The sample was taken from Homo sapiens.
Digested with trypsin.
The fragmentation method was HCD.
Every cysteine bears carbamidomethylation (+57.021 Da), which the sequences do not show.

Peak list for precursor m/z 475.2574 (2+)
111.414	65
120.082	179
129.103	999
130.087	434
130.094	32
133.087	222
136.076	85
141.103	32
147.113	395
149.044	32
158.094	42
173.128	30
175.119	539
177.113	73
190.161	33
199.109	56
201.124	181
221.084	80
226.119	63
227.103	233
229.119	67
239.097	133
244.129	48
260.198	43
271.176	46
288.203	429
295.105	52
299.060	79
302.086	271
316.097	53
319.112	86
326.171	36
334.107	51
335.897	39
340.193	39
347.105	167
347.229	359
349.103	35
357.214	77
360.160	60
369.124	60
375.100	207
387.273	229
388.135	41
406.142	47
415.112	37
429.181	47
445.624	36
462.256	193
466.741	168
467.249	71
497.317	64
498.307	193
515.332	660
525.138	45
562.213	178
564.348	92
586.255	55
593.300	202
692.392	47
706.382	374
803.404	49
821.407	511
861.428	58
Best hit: KDIMDSLK (99%)
PTMs: none; Theoretical neutral mass: 948.4950 Da; Error: +5.5 ppm
Marked peaks: 129.103 -> y1-H2O, 130.087 -> y1-NH3, 147.113 -> y1, 226.119 -> b2-H2O, 227.103 -> b2-NH3, 244.129 -> b2, 260.198 -> y2, 316.097 -> int. MDS-H2O, 334.107 -> int. MDS, 340.193 -> b3-NH3, 347.229 -> y3, 357.214 -> b3, 360.160 -> int. DIM, 462.256 -> y4, 466.741 -> p-NH3²⁺, 586.255 -> b5-NH3, 593.300 -> y5, 706.382 -> y6, 803.404 -> b7, 821.407 -> y7